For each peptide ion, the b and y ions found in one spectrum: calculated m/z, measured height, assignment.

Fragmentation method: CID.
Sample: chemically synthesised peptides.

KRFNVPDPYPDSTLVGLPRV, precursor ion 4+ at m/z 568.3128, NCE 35
186.124,1% <y3^2+>
242.666,1% <y4^2+>
248.150,1% <b6^3+>
271.176,1% <y5^2+>
274.187,1% <y2>
285.203,1% <b2>
286.492,1% <b7^3+>
320.711,8% <y6^2+>
323.195,1% <b5^2+>
371.240,18% <y3>
373.198,1% <b9^3+>
377.253,2% <y7^2+>
427.777,1% <y8^2+>
429.235,2% <b7^2+>
432.272,1% <b3>
443.891,1% <b11^3+>
471.293,1% <y9^2+>
472.902,1% <b12^3+>
477.761,1% <b8^2+>
484.324,10% <y4>
506.584,1% <b13^3+>
541.346,77% <y5>
544.279,7% <b14^3+>
546.315,1% <b4>
559.293,20% <b9^2+>
577.332,33% <y11^2+>
607.819,1% <b10^2+>
634.004,21% <b17^3+>
640.414,27% <y6>
645.383,1% <b5>
658.864,1% <y12^2+>
665.333,1% <b11^2+>
707.390,1% <y13^2+>
708.849,2% <b12^2+>
714.716,1% <y19^3+>
718.388,3% <b19^3+>
742.436,1% <b6>
753.498,1% <y7>
759.373,44% <b13^2+>
764.904,1% <y14^2+>
815.915,100% <b14^2+>
854.546,1% <y8>
857.463,1% <b7>
862.965,1% <y16^2+>
865.449,1% <b15^2+>
893.960,17% <b16^2+>
941.578,1% <y9>
950.502,1% <b17^2+>
954.516,1% <b8>
1056.605,1% <y10>
1117.579,1% <b9>
1153.658,1% <y11>

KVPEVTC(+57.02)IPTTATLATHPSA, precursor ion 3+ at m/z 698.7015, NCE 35
206.103,1% <y4^2+>
228.171,2% <b2>
274.140,17% <y3>
277.171,1% <b5^2+>
292.145,1% <y6^2+>
325.223,2% <b3>
348.687,2% <y7^2+>
399.211,4% <y8^2+>
407.710,3% <b7^2+>
411.199,8% <y4>
434.730,1% <y9^2+>
454.266,4% <b4>
464.252,16% <b8^2+>
485.254,5% <y10^2+>
512.246,21% <y5>
553.334,14% <b5>
563.302,7% <b10^2+>
583.283,38% <y6>
584.304,46% <y12^2+>
613.826,6% <b11^2+>
640.846,21% <y13^2+>
649.345,26% <b12^2+>
654.382,100% <b6>
756.411,36% <b14^2+>
771.385,7% <y15^2+>
791.929,29% <b15^2+>
797.415,18% <y8>
814.413,10% <b7>
842.453,25% <b16^2+>
868.452,10% <y9>
885.441,3% <y17^2+>
910.982,99% <b17^2+>
927.497,37% <b8>
933.967,8% <y18^2+>
959.509,3% <b18^2+>
969.500,4% <y10>
983.501,12% <y19^2+>
1003.025,6% <b19^2+>
1024.550,2% <b9>
1070.548,2% <y11>
1125.597,1% <b10>
1167.600,8% <y12>
1226.645,1% <b11>
1297.682,1% <b12>
1582.851,1% <b15>

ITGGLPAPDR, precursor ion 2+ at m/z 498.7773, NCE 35
175.119,1% <y1>
215.139,5% <b2>
272.160,1% <b3>
278.148,1% <y5^2+>
290.146,1% <y2>
329.182,12% <b4>
334.690,1% <y6^2+>
363.201,1% <y7^2+>
387.199,3% <y3>
391.711,1% <y8^2+>
442.235,55% <y9^2+>
442.266,55% <b5>
458.236,1% <y4>
539.319,1% <b6>
555.289,100% <y5>
610.356,2% <b7>
668.373,2% <y6>
707.409,1% <b8>
725.394,1% <y7>
782.416,20% <y8>
822.436,1% <b9>
883.463,2% <y9>

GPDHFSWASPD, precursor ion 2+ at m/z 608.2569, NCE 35
231.098,47% <y2>
270.108,1% <b3>
277.622,1% <b5^2+>
318.130,19% <y3>
389.167,2% <y4>
407.167,1% <b4>
414.177,1% <b7^2+>
449.696,1% <b8^2+>
473.706,1% <y8^2+>
493.212,2% <b9^2+>
531.220,1% <y9^2+>
541.738,8% <b10^2+>
554.236,4% <b5>
575.246,4% <y5>
641.268,5% <b6>
662.278,2% <y6>
809.346,2% <y7>
827.347,10% <b7>
898.384,36% <b8>
946.405,1% <y8>
985.416,100% <b9>
1061.432,1% <y9>
1158.485,1% <y10>

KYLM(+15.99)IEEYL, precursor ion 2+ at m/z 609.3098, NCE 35
292.166,6% <b2>
295.165,50% <y2>
333.188,1% <b5^2+>
397.709,1% <b6^2+>
405.250,12% <b3>
424.208,14% <y3>
462.231,7% <b7^2+>
543.762,94% <b8^2+>
552.285,24% <b4>
553.250,28% <y4>
665.369,47% <b5>
666.334,34% <y5>
794.412,42% <b6>
813.370,11% <y6>
923.454,100% <b7>
926.454,4% <y7>
1086.518,87% <b8>
1089.517,1% <y8>

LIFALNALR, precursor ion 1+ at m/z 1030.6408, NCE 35
288.203,2% <y2>
359.240,16% <y3>
374.244,21% <b3>
445.281,68% <b4>
473.283,22% <y4>
558.365,22% <b5>
586.367,25% <y5>
657.404,29% <y6>
672.408,19% <b6>
743.445,100% <b7>
804.473,30% <y7>
856.529,22% <b8>
917.557,13% <y8>

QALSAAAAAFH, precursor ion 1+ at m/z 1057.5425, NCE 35
303.145,4% <y2>
374.182,22% <y3>
400.219,1% <b4>
445.219,23% <y4>
471.256,1% <b5>
516.257,20% <y5>
542.293,4% <b6>
587.294,26% <y6>
613.330,7% <b7>
658.331,13% <y7>
684.367,20% <b8>
745.363,23% <y8>
755.405,56% <b9>
858.447,23% <y9>
902.473,100% <b10>
929.484,3% <y10>

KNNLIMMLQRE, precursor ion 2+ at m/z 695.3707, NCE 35
243.145,4% <b2>
292.182,1% <b5^2+>
304.162,5% <y2>
357.188,2% <b3>
404.196,1% <y6^2+>
423.222,1% <b7^2+>
432.220,10% <y3>
470.272,5% <b4>
517.280,1% <y8^2+>
543.794,1% <b9^2+>
545.304,20% <y4>
574.302,1% <y9^2+>
583.356,16% <b5>
621.844,27% <b10^2+>
631.323,5% <y10^2+>
676.345,30% <y5>
714.397,6% <b6>
807.385,100% <y6>
845.437,10% <b7>
920.469,77% <y7>
958.521,7% <b8>
1033.553,16% <y8>
1086.580,5% <b9>
1147.596,28% <y9>
1242.681,1% <b10>
1261.639,46% <y10>

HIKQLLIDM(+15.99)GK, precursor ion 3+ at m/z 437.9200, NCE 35
126.079,1% <b2^2+>
147.113,3% <y1>
176.088,1% <y3^2+>
190.126,1% <b3^2+>
204.134,2% <y2>
233.602,1% <y4^2+>
251.150,13% <b2>
254.156,2% <b4^2+>
290.144,3% <y5^2+>
310.698,22% <b5^2+>
346.686,4% <y6^2+>
351.170,18% <y3>
367.240,57% <b6^2+>
379.245,7% <b3>
403.228,7% <y7^2+>
423.782,18% <b7^2+>
466.197,33% <y4>
467.257,10% <y8^2+>
481.295,25% <b8^2+>
507.304,7% <b4>
531.305,10% <y9^2+>
554.813,1% <b9^2+>
579.281,100% <y5>
583.324,5% <b10^2+>
587.847,20% <y10^2+>
620.388,9% <b5>
692.365,24% <y6>
733.472,6% <b6>
805.449,5% <y7>
846.556,1% <b7>
933.507,1% <y8>
961.583,1% <b8>

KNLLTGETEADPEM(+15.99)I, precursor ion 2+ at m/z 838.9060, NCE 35
243.145,1% <b2>
279.137,7% <y2>
356.229,3% <b3>
408.180,1% <y3>
469.313,8% <b4>
493.761,1% <b9^2+>
505.233,61% <y4>
529.280,1% <b10^2+>
570.361,8% <b5>
620.260,22% <y5>
627.382,2% <b6>
635.320,1% <b12^2+>
691.297,10% <y6>
699.841,2% <b13^2+>
756.425,20% <b7>
773.359,39% <b14^2+>
820.339,12% <y7>
857.473,8% <b8>
921.387,15% <y8>
986.515,15% <b9>
1050.430,2% <y9>
1057.552,31% <b10>
1107.451,11% <y10>
1172.579,100% <b11>
1208.499,14% <y11>
1269.632,1% <b12>
1321.583,3% <y12>
1398.675,12% <b13>
1434.667,2% <y13>
1545.710,1% <b14>
1548.710,1% <y14>

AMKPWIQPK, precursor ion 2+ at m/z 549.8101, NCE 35
203.085,1% <b2>
243.158,1% <y4^2+>
244.166,5% <y2>
331.180,1% <b3>
336.197,1% <y5^2+>
364.202,1% <b6^2+>
372.224,2% <y3>
384.724,3% <y6^2+>
428.231,1% <b7^2+>
428.233,1% <b4>
448.771,34% <y7^2+>
476.757,1% <b8^2+>
485.308,5% <y4>
514.292,3% <y8^2+>
614.312,1% <b5>
671.388,3% <y5>
727.396,3% <b6>
768.440,100% <y6>
855.455,9% <b7>
896.535,5% <y7>
952.507,1% <b8>
1027.576,1% <y8>

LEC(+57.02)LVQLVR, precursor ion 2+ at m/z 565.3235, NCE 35
175.119,13% <y1>
243.134,26% <b2>
258.169,1% <y4^2+>
274.187,33% <y2>
307.703,1% <y5^2+>
364.245,1% <y6^2+>
387.271,28% <y3>
403.165,29% <b3>
444.260,69% <y7^2+>
508.781,10% <y8^2+>
515.330,70% <y4>
516.249,33% <b4>
614.398,66% <y5>
615.317,51% <b5>
727.482,40% <y6>
743.376,13% <b6>
856.460,30% <b7>
887.513,100% <y7>
955.528,36% <b8>
1016.556,2% <y8>